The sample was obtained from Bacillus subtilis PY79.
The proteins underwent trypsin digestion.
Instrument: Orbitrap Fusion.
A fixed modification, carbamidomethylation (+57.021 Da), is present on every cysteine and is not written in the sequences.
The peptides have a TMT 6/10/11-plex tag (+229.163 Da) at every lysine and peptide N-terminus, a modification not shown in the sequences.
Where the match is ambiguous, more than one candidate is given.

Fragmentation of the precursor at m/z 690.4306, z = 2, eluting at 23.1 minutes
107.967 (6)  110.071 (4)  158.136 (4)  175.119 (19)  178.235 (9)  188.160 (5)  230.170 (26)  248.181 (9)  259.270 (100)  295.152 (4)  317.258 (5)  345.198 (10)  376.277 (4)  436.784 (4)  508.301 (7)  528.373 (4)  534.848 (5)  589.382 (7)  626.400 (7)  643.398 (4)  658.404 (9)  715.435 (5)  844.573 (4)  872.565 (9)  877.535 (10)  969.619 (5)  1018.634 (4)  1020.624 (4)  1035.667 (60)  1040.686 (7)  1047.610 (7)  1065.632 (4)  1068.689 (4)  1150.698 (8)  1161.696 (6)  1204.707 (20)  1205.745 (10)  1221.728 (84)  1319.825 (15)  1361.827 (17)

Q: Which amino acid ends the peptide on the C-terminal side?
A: R, arginine.

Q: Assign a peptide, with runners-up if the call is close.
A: DGLKPVHR
Probability correct: 99%

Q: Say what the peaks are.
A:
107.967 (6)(none)  110.071 (4)(imm(H))  158.136 (4)(none)  175.119 (19)(y1+)  178.235 (9)(none)  188.160 (5)(none)  230.170 (26)(whole tag)  248.181 (9)(none)  259.270 (100)(none)  295.152 (4)(y2-NH3+)  317.258 (5)(none)  345.198 (10)(b1+)  376.277 (4)(none)  436.784 (4)(b4++)  508.301 (7)(y4+)  528.373 (4)(int(GLK))  534.848 (5)(b6++)  589.382 (7)(none)  626.400 (7)(none)  643.398 (4)(none)  658.404 (9)(none)  715.435 (5)(none)  844.573 (4)(a4+)  872.565 (9)(b4+)  877.535 (10)(none)  969.619 (5)(b5+)  1018.634 (4)(y7-NH3+)  1020.624 (4)(none)  1035.667 (60)(y7+)  1040.686 (7)(a6+)  1047.610 (7)(none)  1065.632 (4)(none)  1068.689 (4)(b6+)  1150.698 (8)(none)  1161.696 (6)(none)  1204.707 (20)(none)  1205.745 (10)(b7+)  1221.728 (84)(none)  1319.825 (15)(none)  1361.827 (17)(none)

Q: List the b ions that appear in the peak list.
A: b1, b4, b5, b6 and b7.

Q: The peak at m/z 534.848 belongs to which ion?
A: Peak at m/z 534.848, assigned b6++: the first 6 residues (DGLKPV), charge 2+.

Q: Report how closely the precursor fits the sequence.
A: The m/z calculates to 690.4298, so the error is +1.1 ppm.

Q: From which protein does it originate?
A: DNA gyrase subunit A (gyrA, P05653), residues 40 to 47.